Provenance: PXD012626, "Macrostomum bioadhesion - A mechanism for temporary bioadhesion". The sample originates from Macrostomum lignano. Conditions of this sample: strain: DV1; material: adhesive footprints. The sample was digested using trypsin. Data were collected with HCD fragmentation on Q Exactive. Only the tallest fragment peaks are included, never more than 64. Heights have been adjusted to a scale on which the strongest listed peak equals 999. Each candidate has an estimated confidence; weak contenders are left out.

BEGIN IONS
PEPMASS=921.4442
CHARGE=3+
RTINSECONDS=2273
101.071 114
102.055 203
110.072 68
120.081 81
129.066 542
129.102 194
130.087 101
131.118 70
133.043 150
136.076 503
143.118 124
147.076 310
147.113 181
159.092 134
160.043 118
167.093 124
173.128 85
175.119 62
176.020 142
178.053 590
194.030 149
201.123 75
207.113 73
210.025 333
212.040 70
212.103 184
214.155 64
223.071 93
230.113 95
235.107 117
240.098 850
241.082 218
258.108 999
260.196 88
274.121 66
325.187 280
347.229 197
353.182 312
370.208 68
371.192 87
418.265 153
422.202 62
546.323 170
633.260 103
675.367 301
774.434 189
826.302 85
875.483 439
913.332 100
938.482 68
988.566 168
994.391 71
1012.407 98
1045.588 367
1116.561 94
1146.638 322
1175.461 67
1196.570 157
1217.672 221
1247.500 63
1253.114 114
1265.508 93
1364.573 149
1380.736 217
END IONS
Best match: EQIC(+57.02)GGGWH(+57.02)NSVYATGLTVEQASLK
Est. probability: 65%
Runners-up: n/a
Measured neutral mass: 2761.311 Da
Fragment matches:
Imm-Q: 101.071
a1+: 102.055
Imm-H: 110.072
y1-H2O+: 129.102
y1-NH3+: 130.087
Imm-C(cam): 133.043
Imm-Y: 136.076
y1+: 147.113
Imm-W: 159.092
y4-NH3++: 201.123
int YA-CO: 207.113
a2+: 230.113
int YA: 235.107
b2-H2O+: 240.098
b2-NH3+: 241.082
b2+: 258.108
y2+: 260.196
int IC(+57.02): 274.121
y3+: 347.229
b3-H2O+: 353.182
b3+: 371.192
y4+: 418.265
y5+: 546.323
b11-H2O++: 633.260
y6+: 675.367
y7+: 774.434
y8+: 875.483
y9+: 988.566
y10+: 1045.588
y21++: 1116.561
y11+: 1146.638
y22++: 1196.570
y12+: 1217.672
y23++: 1253.114
b11-H2O+: 1265.508
b12-H2O+: 1364.573
y13+: 1380.736